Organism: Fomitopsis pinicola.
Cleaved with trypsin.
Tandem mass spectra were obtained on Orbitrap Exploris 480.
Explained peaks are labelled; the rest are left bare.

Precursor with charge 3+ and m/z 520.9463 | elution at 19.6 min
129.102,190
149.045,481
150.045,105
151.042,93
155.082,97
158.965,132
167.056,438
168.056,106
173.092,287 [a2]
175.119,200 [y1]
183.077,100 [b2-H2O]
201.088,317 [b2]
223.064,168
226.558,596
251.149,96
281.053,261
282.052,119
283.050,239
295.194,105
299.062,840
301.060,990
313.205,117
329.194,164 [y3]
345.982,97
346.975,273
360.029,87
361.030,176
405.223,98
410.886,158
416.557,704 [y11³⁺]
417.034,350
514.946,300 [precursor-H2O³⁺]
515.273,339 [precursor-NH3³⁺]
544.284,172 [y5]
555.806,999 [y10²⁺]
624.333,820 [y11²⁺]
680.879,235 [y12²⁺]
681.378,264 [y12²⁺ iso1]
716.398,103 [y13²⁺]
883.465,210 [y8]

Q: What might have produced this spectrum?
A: EALHARPEINTPGR (prob. 0.99)